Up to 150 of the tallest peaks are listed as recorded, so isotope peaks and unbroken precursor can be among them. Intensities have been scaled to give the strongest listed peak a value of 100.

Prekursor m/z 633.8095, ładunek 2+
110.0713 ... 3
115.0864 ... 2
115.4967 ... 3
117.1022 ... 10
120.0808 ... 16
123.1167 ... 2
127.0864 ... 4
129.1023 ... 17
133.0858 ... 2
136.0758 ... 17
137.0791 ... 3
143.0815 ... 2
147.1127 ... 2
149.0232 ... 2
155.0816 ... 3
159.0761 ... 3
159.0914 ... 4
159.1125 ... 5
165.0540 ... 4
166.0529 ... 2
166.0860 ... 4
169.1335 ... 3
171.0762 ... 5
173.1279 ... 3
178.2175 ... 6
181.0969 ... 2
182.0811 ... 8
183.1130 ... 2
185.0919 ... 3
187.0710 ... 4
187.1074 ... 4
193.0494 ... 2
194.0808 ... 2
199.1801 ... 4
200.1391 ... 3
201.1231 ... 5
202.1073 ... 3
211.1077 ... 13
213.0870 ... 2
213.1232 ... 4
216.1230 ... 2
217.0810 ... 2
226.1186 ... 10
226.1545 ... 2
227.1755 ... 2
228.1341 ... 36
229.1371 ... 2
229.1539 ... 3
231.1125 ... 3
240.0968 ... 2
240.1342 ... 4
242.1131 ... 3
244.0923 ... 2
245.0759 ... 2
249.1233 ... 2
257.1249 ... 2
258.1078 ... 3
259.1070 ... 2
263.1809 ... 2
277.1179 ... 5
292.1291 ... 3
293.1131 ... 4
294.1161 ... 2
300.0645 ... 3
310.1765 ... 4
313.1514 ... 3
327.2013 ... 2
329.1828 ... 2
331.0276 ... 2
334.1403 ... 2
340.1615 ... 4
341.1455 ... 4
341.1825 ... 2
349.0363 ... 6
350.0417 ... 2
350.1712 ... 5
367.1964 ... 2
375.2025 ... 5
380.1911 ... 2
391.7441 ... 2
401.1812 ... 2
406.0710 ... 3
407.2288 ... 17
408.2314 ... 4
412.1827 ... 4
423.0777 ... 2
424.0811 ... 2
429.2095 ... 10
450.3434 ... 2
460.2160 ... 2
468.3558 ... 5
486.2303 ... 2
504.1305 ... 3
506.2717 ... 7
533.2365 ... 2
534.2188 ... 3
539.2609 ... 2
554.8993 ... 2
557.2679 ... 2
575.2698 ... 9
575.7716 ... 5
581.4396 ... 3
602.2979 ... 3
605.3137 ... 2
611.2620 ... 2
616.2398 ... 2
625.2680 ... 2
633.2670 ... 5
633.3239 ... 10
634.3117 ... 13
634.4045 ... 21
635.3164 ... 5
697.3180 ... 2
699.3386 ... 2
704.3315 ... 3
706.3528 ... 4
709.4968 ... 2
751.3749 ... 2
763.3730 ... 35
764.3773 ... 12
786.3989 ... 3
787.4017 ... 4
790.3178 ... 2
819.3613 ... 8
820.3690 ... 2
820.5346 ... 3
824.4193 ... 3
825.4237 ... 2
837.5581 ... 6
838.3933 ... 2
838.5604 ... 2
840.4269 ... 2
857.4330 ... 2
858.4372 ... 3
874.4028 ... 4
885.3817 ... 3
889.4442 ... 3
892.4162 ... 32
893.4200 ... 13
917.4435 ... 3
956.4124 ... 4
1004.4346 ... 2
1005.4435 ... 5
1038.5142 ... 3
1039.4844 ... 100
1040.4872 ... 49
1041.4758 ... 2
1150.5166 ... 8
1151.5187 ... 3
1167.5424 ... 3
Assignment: VQFEGAERPSF (99%)
Calculated monoisotopic mass: 1265.6041 Da
Bonds covered: 8 of 10
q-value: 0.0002
From protein: SH2 domain-containing adapter protein E (SHE, Q5VZ18)
Organism: Homo sapiens
Residues whose order the peaks leave open: A6-E7, P9-S10
Assignments: 1039.4844 -> y9 | 1040.4872 -> y9 13C | 228.1341 -> b2 | 763.3730 -> y7 | 892.4162 -> y8 | 120.0808 -> Imm-F | 893.4200 -> y8 13C | 211.1077 -> b2-NH3 | 764.3773 -> y7 13C | 575.2698 -> y10-H2O^2+ | 1150.5166 -> y10-NH3 | 506.2717 -> y4 | 375.2025 -> b3 | 277.1179 -> int(FE) | 350.1712 -> y3 | 575.7716 -> y10-H2O^2+ 13C | 874.4028 -> y8-H2O | 166.0860 -> y1 | 187.0710 -> int(EG) | 706.3528 -> y6 | 200.1391 -> a2 | 1151.5187 -> y10-NH3 13C | 917.4435 -> b8 | 185.0919 -> int(PS) | 159.0761 -> int(EG-CO) | 258.1078 -> int(EGA) | 1167.5424 -> y10 | 249.1233 -> int(FE-CO) | 259.1070 -> int(FE-H2O) | 334.1403 -> int(FEG) | 240.0968 -> int(EGA-H2O) | 486.2303 -> b4-H2O | 229.1371 -> b2 13C
Probably co-isolated: LLKLIQQPQNA (2+, m/z 633.38): 227.1755 -> b2 | 429.2095 -> y4 | 468.3558 -> b4 | 557.2679 -> y5 | 581.4396 -> b5 | 709.4968 -> b6 | 837.5581 -> b7

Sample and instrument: This sample is of Homo sapiens origin. Experimental condition: extract: HLA-I bound peptides (immunoprecipitation). Peptides analyzed as is, no protease digest. Measured on Orbitrap Fusion Lumos (HCD).